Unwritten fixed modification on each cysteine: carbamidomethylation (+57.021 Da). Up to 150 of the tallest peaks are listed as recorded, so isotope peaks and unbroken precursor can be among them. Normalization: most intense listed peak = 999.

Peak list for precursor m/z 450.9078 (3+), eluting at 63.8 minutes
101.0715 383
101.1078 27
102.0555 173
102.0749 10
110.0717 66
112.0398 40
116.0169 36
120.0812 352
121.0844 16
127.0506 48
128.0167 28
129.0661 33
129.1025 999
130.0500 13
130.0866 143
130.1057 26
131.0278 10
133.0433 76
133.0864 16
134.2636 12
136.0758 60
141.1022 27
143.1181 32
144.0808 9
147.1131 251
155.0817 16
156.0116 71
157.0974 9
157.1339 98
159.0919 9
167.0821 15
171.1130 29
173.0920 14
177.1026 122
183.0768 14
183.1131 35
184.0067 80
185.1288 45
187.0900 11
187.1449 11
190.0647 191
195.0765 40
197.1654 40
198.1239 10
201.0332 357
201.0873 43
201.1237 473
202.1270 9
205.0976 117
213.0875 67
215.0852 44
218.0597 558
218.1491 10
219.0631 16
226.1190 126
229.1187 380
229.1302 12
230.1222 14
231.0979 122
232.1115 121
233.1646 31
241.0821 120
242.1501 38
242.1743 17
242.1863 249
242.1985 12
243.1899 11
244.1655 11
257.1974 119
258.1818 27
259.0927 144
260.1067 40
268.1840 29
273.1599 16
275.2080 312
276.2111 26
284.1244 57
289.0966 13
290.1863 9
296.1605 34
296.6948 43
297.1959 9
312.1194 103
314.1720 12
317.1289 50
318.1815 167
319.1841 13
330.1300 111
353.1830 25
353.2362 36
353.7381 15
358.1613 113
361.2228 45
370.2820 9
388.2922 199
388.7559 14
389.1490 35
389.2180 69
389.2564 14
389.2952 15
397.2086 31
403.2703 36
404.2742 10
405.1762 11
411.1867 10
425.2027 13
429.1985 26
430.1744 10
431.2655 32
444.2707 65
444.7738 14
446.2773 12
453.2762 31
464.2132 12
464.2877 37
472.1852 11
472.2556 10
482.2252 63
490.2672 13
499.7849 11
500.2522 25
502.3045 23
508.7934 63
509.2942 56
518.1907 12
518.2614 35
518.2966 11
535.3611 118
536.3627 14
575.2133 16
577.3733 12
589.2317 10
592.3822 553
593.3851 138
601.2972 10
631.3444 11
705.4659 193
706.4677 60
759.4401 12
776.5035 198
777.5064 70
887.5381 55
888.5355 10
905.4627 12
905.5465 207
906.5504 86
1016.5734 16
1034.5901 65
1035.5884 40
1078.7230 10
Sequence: GCVEEALGFLKK [confident, 99%]
Modifications: only the fixed ones
Chemical formula: C60H99N15O18S
Mass error: +0.2 ppm
Explained intensity: 59%
Bond coverage: 10 of 11
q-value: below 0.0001
Protein: Interferon induced protein with tetratricopeptide repeats 1B like 2 (Ifit1bl2, Q3U687)
Location: 263-274
Organism: Mus musculus
Neutral mass: 1349.702 Da
Stretches of unproven order: G1-C2
Marked peaks: y1-H2O = 129.1025 | b2 = 218.0597 | y5 = 592.3822 | imm(F) = 120.0812 | y2 = 275.2080 | y1 = 147.1131 | y8 = 905.5465 | y3 = 388.2922 | y7 = 776.5035 | y6 = 705.4659 | a2 = 190.0647 | imm(E) = 102.0555 | int(LGF) = 318.1815 | y1-NH3 = 130.0866 | y5 isotope = 593.3851 | y2-H2O = 257.1974 | y4 = 535.3611 | int(VEE) = 358.1613 | int(EEA) = 330.1300 | int(EEA-H2O) = 312.1194 | y8 isotope = 906.5504 | imm(C(cam)) = 133.0433 | y7 isotope = 777.5064 | int(ALGF) = 389.2180 | y9 = 1034.5901 | y8-H2O^2 = 444.2707 | y9-H2O^2 = 508.7934 | y6 isotope = 706.4677 | y9-H2O^2 isotope = 509.2942 | y8-H2O = 887.5381 | b3 = 317.1289 | y5^2 = 296.6948 | y9 isotope = 1035.5884 | int(ALG) = 242.1501 | y6^2 = 353.2362 | int(CVE) = 389.1490 | int(EAL-H2O) = 296.1605 | int(LGFL) = 431.2655 | y8^2 = 453.2762 | y4^2 = 268.1840 | y2-NH3 = 258.1818 | imm(K) = 101.1078 | y2 isotope = 276.2111 | y1-H2O isotope = 130.1057 | int(VEEA) = 429.1985 | imm(F) isotope = 121.0844 | b2 isotope = 219.0631 | y9-H2O = 1016.5734 | b5 = 575.2133 | y6^2 isotope = 353.7381 | int(FLK) = 389.2564 | y7^2 = 388.7559 | y8-H2O^2 isotope = 444.7738 | y4 isotope = 536.3627 | int(LGF) isotope = 319.1841 | int(CVEE) = 518.1907 | int(EAL) = 314.1720 | int(GFLK) = 446.2773 | y8-H2O isotope = 888.5355 | y3-H2O = 370.2820 | y5^2 isotope = 297.1959

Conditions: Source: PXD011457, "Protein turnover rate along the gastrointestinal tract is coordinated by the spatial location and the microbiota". Species of origin: Mus musculus. Conditions of this sample: fraction: SAX fraction pH 3. The protease here was trypsin. Fragmented using HCD.